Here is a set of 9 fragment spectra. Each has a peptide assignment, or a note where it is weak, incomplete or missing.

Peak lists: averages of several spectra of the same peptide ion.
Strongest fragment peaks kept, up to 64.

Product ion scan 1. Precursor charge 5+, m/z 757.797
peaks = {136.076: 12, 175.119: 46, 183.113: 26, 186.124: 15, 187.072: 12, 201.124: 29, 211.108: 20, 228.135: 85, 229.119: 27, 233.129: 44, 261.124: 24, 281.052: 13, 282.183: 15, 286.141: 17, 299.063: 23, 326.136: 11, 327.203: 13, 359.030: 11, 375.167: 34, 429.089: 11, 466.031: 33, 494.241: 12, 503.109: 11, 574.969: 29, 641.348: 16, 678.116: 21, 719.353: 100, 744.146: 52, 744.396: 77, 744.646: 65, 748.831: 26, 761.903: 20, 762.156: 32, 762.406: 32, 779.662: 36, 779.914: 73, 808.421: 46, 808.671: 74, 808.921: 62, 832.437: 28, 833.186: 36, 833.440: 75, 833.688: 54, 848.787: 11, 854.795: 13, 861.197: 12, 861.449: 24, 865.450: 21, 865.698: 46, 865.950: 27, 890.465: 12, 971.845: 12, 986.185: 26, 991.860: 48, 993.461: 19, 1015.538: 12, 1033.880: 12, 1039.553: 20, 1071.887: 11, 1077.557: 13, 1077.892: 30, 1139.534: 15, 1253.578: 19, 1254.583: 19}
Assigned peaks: 175.12: y1; 574.97: y14^3; 991.86: y25^3; 1015.54: y26^3; 1077.56: y28^3; 228.14: b2; 327.20: b3; 211.11: b2-NH3; 136.08: immonium Y; 1077.89: y28^3 isotope
Best hit: LNVEVDAAPTVDLNRVLNETRSQYEALVETNRR - 0.60

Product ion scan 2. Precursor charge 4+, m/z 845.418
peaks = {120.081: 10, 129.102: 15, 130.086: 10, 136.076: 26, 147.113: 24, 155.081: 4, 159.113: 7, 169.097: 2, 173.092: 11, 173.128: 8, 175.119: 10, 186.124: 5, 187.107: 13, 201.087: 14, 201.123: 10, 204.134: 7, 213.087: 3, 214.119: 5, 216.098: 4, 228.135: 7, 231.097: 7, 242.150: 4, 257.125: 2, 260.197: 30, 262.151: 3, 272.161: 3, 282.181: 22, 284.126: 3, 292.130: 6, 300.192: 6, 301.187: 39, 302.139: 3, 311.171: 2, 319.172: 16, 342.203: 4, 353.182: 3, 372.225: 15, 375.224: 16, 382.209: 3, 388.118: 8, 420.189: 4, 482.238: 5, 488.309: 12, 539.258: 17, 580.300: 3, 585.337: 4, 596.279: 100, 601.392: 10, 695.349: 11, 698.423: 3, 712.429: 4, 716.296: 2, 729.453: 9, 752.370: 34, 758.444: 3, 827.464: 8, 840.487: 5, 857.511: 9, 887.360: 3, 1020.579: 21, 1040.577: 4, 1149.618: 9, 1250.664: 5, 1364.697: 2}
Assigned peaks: 147.11: y1; 260.20: y2; 375.22: y3; 488.31: y4; 601.39: y5; 729.45: y6; 857.51: y7; 1020.58: y8; 1149.62: y9; 1250.66: y10; 1364.70: y11; 272.16: b3; 129.10: y1-H2O; 130.09: y1-NH3; 712.43: y6-NH3; 840.49: y7-NH3; 284.13: internal-AET-H2O; 302.14: internal-AET; 342.20: internal-LLD; 420.19: internal-YQQ; 136.08: immonium Y
Best hit: SALEEQLQQIRAETEC[Carbamidomethyl]QNTEYQQLLDIK - 0.90
Theoretical neutral mass: 3377.6409 Da | Protein match: Keratin, type I cytoskeletal 10 (KRT10, P13645)

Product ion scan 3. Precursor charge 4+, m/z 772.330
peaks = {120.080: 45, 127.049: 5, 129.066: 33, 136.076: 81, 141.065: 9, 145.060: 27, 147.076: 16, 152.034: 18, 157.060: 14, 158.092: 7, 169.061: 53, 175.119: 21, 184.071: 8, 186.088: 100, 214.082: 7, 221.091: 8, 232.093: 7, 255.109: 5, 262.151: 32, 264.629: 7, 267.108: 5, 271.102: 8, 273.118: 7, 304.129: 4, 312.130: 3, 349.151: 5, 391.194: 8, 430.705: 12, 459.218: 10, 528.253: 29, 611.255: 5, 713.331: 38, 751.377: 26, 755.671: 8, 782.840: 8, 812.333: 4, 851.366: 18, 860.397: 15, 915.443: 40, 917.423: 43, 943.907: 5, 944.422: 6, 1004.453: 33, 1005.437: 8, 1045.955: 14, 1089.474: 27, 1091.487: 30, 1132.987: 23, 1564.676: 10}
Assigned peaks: 175.12: y1; 262.15: y2; 391.19: y3; 528.25: y4; 264.63: y4^2; 713.33: y6; 860.40: y7; 430.71: y7^2; 917.42: y8; 459.22: y8^2; 1004.45: y9; 1091.49: y10; 1564.68: y16; 782.84: y16^2; 851.37: y17^2; 943.91: y19^2; 1045.96: y21^2; 1089.47: y22^2; 1132.99: y23^2; 186.09: b2; 349.15: b3; 169.06: b2-NH3; 158.09: a2; 127.05: internal-GS-H2O; 145.06: internal-GS; 214.08: internal-SGS-H2O; 221.09: internal-YG; 232.09: internal-SGS; 255.11: internal-SGQ-H2O; 267.11: internal-HE; 273.12: internal-SGQ; 120.08: immonium F; 136.08: immonium Y; 944.42: y19^2 isotope
Best hit: GQYGSGSGQSSGFGQHGSGSGQSSGFGQHESR - 0.99
Theoretical neutral mass: 3085.2895 Da | Protein match: Filaggrin-2 (FLG2, Q5D862)

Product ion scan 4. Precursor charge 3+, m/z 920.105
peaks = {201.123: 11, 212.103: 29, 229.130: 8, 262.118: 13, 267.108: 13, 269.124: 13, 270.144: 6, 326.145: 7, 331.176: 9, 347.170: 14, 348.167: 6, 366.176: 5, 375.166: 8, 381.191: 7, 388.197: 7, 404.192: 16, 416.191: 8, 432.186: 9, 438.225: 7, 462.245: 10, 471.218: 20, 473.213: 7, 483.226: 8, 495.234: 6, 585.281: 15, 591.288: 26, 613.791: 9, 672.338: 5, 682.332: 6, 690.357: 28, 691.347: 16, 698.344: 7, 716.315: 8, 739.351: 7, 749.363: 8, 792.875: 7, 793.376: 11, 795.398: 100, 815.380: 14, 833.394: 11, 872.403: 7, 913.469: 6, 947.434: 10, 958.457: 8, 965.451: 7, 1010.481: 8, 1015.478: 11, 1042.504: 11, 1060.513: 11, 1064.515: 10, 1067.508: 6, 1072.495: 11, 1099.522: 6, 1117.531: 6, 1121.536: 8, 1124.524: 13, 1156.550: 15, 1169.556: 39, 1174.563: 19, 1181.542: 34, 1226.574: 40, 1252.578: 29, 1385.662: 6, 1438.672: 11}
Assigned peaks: 471.22: y4; 698.34: y7; 795.40: y8; 958.46: y9; 1015.48: y10; 1072.50: y11; 1169.56: y12; 585.28: y12^2; 1226.57: y13; 613.79: y13^2; 792.88: y17^2; 262.12: b3; 833.39: b10; 947.43: b12; 1060.51: b13; 1117.53: b14; 1174.56: b15; 1385.66: b18; 716.32: b9-H2O; 815.38: b10-H2O; 872.40: b11-H2O; 1042.50: b13-H2O; 1099.52: b14-H2O; 1156.55: b15-H2O; 212.10: internal-GGP; 267.11: internal-HE; 269.12: internal-GGPG; 348.17: internal-HEV-H2O; 366.18: internal-HEV; 375.17: internal-PGGY; 416.19: internal-PGGFG; 462.25: internal-PGGIH; 591.29: internal-PGGIHE; 793.38: y17^2 isotope
Best hit: FGGFGGPGGVGGLGGPGGFGPGGYPGGIHEVS - 0.90
Theoretical neutral mass: 2757.2936 Da | Protein match: Keratin, type II cytoskeletal 2 epidermal (KRT2, P35908)

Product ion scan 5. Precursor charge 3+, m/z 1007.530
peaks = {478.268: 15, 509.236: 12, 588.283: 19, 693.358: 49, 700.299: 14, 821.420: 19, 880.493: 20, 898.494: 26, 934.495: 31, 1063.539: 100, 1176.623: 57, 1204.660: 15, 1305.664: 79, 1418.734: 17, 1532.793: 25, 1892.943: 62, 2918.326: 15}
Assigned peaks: 478.27: y4; 693.36: y6; 821.42: y7; 934.50: y8; 1063.54: y9; 1176.62: y10; 1305.66: y11; 1418.73: y12
Best hit: KTEITDLRRTMQELEIELQSQLSMK - 0.90
Theoretical neutral mass: 3019.5682 Da | Protein match: Keratin, type I cytoskeletal 15 (KRT15, P19012)

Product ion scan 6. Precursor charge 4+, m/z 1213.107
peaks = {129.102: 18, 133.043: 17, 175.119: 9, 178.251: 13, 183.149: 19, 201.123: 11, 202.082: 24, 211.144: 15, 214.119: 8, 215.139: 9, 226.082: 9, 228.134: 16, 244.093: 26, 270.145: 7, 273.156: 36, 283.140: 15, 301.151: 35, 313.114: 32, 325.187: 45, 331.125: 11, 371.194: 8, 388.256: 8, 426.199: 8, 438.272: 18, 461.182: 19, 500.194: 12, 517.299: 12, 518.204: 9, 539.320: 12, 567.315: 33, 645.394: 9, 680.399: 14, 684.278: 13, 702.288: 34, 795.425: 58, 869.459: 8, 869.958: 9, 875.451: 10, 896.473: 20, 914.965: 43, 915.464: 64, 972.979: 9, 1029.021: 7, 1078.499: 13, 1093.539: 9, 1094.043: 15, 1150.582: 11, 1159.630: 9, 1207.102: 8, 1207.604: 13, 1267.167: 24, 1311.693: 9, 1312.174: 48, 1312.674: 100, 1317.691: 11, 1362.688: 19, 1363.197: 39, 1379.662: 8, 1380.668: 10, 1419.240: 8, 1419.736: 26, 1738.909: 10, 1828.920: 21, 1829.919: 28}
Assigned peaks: 388.26: y3; 517.30: y4; 645.39: y5; 1159.63: y9; 1828.92: y15; 914.97: y15^2; 1029.02: y17^2; 1093.54: y18^2; 1207.10: y20^2; 1312.17: y22^2; 1362.69: y23^2; 1419.24: y24^2; 214.12: b3; 129.10: y1-H2O; 133.04: immonium C(cam); 915.46: y15^2 isotope; 1094.04: y18^2 isotope; 1207.60: y20^2 isotope; 1312.67: y22^2 isotope; 1363.20: y23^2 isotope; 1419.74: y24^2 isotope; 1829.92: y15 isotope
Best hit: GGVC[Carbamidomethyl]GPSPPC[Carbamidomethyl]ITTVSVNESLLTPLNLEIDPNAQC[Carbamidomethyl]VKQEEKEQIK - 0.85
Theoretical neutral mass: 4848.3984 Da

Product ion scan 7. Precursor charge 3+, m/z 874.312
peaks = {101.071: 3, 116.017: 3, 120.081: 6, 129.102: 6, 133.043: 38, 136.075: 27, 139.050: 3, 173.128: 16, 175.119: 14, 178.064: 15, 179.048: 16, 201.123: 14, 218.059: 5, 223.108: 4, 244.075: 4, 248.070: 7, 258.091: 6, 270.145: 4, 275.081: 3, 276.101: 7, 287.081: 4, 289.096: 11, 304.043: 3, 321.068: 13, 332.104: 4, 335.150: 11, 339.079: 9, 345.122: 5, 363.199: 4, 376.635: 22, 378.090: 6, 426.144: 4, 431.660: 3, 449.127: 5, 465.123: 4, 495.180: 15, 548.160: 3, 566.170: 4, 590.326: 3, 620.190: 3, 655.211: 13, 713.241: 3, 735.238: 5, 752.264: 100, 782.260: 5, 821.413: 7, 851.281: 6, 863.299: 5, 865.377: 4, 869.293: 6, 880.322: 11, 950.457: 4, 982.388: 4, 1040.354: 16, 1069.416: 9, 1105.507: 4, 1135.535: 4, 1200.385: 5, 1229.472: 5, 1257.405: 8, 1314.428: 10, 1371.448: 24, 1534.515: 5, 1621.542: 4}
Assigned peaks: 175.12: y1; 335.15: y2; 495.18: y3; 655.21: y4; 752.26: y5; 376.64: y5^2; 880.32: y6; 1040.35: y7; 1200.39: y8; 1257.41: y9; 1314.43: y10; 1371.45: y11; 1534.52: y12; 1621.54: y13; 321.07: b2; 378.09: b3; 465.12: b4; 566.17: b5; 713.24: b6; 735.24: y5-NH3; 863.30: y6-NH3; 548.16: b5-H2O; 782.26: b7-H2O; 869.29: b8-H2O; 1069.42: b10-H2O; 133.04: a1; 173.13: internal-SL-CO; 201.12: internal-SL; 218.06: internal-C[Carbamidomethyl]G; 258.09: internal-PC[Carbamidomethyl]; 275.08: internal-GGC[Carbamidomethyl]; 289.10: internal-C[Carbamidomethyl]Q; 332.10: internal-GGGC[Carbamidomethyl]; 449.13: internal-C[Carbamidomethyl]C[Carbamidomethyl]Q; 101.07: immonium Q; 120.08: immonium F; 136.08: immonium Y
Best hit: C[Carbamidomethyl]C[Carbamidomethyl]GSTFSSLSYGGGC[Carbamidomethyl]C[Carbamidomethyl]QPC[Carbamidomethyl]C[Carbamidomethyl]C[Carbamidomethyl]R - 0.99
Theoretical neutral mass: 2619.9150 Da

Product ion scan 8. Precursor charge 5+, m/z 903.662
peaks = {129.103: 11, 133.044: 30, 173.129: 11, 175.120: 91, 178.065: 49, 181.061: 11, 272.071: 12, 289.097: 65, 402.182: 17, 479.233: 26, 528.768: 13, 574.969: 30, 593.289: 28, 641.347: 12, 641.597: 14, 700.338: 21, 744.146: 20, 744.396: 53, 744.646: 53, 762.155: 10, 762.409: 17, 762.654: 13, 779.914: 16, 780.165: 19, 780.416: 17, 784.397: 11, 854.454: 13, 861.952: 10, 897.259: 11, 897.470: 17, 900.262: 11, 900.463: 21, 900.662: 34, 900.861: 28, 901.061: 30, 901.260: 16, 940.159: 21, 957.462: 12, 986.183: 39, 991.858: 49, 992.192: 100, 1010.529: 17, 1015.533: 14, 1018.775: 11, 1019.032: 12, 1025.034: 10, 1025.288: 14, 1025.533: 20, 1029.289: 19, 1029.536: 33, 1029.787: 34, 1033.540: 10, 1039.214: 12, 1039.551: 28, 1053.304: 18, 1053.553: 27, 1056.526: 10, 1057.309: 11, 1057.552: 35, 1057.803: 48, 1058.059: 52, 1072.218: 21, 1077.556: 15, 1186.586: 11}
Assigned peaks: 175.12: y1; 861.95: y14^2; 574.97: y14^3; 854.45: y21^3; 991.86: y25^3; 1015.53: y26^3; 1039.21: y27^3; 1077.56: y28^3; 289.10: b2; 402.18: b3; 957.46: b8; 479.23: b8^2; 1056.53: b9; 528.77: b9^2; 593.29: b10^2; 700.34: b12^2; 272.07: b2-NH3; 133.04: a1; 900.26: precursor-NH3^5; 900.46: precursor-NH3^5 isotope; 900.66: precursor-NH3^5 2nd isotope; 900.86: precursor-NH3^5 3rd isotope; 992.19: y25^3 isotope; 1039.55: y27^3 isotope
Best hit: C[Carbamidomethyl]QLGDRLNVEVDAAPTVDLNRVLNETRSQYEALVETNRR - 0.90
Theoretical neutral mass: 4513.2732 Da | Protein match: Keratin, type I cuticular Ha1 (KRT31, Q15323)

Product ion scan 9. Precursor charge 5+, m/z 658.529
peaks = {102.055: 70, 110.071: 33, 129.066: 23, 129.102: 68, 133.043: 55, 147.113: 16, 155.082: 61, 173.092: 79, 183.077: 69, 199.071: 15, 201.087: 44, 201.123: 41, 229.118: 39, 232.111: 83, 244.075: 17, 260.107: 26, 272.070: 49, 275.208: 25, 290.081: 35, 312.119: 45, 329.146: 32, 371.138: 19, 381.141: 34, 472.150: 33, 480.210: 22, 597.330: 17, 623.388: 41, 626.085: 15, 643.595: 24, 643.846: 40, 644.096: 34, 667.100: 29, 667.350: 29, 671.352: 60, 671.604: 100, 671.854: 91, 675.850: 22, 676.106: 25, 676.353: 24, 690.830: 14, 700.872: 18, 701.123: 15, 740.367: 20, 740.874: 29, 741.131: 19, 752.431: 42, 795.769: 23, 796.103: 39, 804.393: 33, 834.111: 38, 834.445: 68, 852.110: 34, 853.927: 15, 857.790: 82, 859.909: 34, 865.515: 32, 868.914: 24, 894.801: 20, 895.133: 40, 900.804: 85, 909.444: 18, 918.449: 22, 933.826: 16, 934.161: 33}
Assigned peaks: 147.11: y1; 275.21: y2; 623.39: y5; 752.43: y6; 865.52: y7; 795.77: y21^3; 834.11: y22^3; 857.79: y23^3; 900.80: y24^3; 933.83: y25^3; 201.09: b2; 129.10: y1-H2O; 183.08: b2-H2O; 312.12: b3-H2O; 472.15: b4-H2O; 102.06: a1; 173.09: a2; 110.07: immonium H; 133.04: immonium C(cam); 796.10: y21^3 isotope; 834.45: y22^3 isotope; 934.16: y25^3 isotope
Best hit: EAEC[Carbamidomethyl]VEADSGRLASELNHVQEVLEGYKKK - 0.90
Theoretical neutral mass: 3287.6092 Da

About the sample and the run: Source species: Homo sapiens. How were the ions fragmented? By HCD.